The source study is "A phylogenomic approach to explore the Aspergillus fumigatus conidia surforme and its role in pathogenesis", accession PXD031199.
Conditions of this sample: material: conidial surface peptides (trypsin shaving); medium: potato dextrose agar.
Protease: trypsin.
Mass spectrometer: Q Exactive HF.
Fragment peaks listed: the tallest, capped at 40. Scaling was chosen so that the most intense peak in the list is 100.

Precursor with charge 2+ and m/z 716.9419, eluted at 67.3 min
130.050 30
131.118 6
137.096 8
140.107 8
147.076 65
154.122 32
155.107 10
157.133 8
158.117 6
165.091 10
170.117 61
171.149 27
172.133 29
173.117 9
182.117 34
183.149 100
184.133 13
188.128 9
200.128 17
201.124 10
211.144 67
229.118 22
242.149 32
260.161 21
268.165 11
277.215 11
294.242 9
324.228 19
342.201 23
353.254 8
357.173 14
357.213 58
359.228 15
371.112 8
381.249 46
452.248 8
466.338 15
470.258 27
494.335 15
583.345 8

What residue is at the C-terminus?
Q, glutamine.

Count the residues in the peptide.
13 residues.

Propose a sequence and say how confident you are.
LDLQIPIIGIPIQ 0.99

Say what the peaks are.
147.076 = y1, 260.161 = y2, 357.213 = y3, 229.118 = b2, 342.201 = b3, 470.258 = b4, 583.345 = b5, 130.050 = y1-NH3, 242.149 = y2-H2O, 452.248 = b4-H2O, 201.124 = a2, 268.165 = internal-GIP, 324.228 = internal-IPI, 381.249 = internal-PIIG, 494.335 = internal-PIIGI

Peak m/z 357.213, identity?
You are looking at y3 at m/z 357.213, which corresponds to the last 3 residues (PIQ), charge 1+.

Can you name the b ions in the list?
b2, b3, b4 and b5.

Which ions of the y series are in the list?
y1, y2 and y3.

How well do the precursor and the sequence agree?
The mass error is -0.6 ppm, as the calculated m/z is 716.9423.